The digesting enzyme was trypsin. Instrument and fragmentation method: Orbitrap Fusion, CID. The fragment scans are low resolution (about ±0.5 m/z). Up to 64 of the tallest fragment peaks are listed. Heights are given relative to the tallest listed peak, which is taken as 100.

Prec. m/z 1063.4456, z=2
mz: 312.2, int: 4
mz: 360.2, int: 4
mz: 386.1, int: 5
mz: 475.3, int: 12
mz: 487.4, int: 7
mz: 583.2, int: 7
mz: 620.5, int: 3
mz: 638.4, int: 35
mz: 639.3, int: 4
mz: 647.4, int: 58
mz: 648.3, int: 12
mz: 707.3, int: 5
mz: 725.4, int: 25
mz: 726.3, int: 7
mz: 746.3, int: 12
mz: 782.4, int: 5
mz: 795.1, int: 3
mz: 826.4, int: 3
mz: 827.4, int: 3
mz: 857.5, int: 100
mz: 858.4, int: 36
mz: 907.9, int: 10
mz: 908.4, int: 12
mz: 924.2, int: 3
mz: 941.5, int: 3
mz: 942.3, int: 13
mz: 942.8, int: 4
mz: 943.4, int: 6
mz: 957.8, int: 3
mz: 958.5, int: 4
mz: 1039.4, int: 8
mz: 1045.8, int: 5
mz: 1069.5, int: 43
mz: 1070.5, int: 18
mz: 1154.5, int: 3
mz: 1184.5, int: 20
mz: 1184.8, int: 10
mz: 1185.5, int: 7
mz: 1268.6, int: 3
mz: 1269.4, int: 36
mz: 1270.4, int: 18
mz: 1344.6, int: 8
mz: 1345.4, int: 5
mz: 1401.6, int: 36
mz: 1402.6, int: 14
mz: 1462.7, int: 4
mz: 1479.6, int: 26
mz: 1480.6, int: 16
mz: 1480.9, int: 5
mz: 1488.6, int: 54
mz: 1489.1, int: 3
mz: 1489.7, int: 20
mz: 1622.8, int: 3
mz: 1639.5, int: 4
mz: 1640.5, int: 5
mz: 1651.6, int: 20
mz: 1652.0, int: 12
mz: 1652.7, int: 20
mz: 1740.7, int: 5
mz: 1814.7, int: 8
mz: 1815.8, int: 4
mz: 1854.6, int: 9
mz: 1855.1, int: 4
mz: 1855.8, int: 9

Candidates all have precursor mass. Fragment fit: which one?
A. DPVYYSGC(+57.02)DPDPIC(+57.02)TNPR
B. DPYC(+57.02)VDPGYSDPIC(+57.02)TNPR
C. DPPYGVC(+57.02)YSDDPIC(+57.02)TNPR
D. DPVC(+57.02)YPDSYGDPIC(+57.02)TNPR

Select A (DPVYYSGC(+57.02)DPDPIC(+57.02)TNPR).

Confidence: 0.99
Ions assigned: 312.2 b(3), 386.1 y(3), 475.3 b(4), 487.4 y(4), 620.5 b(5)-H2O, 638.4 b(5), 639.3 b(5) isotope, 647.4 y(5), 648.3 y(5) isotope, 707.3 b(6)-H2O, 725.4 b(6), 726.3 b(6) isotope, 782.4 b(7), 826.4 y(14)(2+), 857.5 y(7), 858.4 y(7) isotope, 907.9 y(15)(2+), 924.2 b(8)-H2O, 942.3 b(8), 1039.4 b(9)-H2O, 1069.5 y(9), 1070.5 y(9) isotope, 1154.5 b(10), 1184.5 y(10), 1269.4 b(11), 1270.4 b(11) isotope, 1344.6 y(11), 1401.6 y(12), 1402.6 y(12) isotope, 1479.6 b(13), 1480.6 b(13) isotope, 1488.6 y(13), 1639.5 b(14), 1640.5 b(14) isotope, 1651.6 y(14), 1740.7 b(15), 1814.7 y(15), 1815.8 y(15) isotope, 1854.6 b(16)